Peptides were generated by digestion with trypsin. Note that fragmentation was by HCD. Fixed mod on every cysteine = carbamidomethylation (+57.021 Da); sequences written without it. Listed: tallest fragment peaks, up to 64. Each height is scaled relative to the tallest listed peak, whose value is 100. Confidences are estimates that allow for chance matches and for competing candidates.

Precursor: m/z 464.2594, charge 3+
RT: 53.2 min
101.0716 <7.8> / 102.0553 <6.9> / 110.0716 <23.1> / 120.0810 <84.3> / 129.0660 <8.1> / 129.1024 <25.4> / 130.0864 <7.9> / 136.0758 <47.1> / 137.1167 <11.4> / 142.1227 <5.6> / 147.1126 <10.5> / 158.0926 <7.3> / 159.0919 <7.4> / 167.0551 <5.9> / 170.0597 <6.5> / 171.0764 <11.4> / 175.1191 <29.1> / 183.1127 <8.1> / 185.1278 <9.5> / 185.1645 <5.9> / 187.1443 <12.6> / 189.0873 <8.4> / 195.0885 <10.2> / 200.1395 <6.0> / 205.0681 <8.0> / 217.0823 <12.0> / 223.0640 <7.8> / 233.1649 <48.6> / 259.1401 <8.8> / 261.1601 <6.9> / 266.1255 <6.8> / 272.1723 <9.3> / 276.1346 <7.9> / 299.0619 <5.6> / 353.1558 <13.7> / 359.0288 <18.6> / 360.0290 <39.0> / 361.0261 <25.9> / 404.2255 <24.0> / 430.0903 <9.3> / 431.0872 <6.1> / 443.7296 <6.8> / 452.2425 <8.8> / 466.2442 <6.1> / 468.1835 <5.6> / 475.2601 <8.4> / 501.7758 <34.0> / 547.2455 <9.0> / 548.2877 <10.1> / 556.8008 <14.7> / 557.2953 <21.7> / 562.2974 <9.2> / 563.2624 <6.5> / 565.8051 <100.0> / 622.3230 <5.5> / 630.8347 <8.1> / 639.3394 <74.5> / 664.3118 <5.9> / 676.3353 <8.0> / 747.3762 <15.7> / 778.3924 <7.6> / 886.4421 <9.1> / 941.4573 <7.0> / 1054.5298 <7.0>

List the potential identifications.
* LFQVRANSAGATR | 99%

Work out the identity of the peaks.
101.0716 (immonium Q) | 120.0810 (immonium F) | 129.0660 (internal AG) | 158.0926 (y(1)-17) | 175.1191 (y(1)) | 233.1649 (a(2)) | 259.1401 (y(2)-17) | 261.1601 (b(2)) | 276.1346 (internal FQ) | 404.2255 (y(4)) | 443.7296 (y(9)-17(2+)) | 452.2425 (y(9)(2+)) | 475.2601 (y(5)) | 501.7758 (y(10)(2+)) | 556.8008 (y(11)-18(2+)) | 557.2953 (y(11)-17(2+)) | 562.2974 (y(6)) | 565.8051 (y(11)(2+)) | 639.3394 (y(12)(2+)) | 676.3353 (y(7)) | 747.3762 (y(8)) | 886.4421 (y(9)-17)

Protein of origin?
Gelsolin (GSN, P06396), residues 565 to 577.

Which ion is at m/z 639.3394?
m/z 639.3394 is due to y(12)(2+), that is, the last 12 residues (FQVRANSAGATR), charge 2+.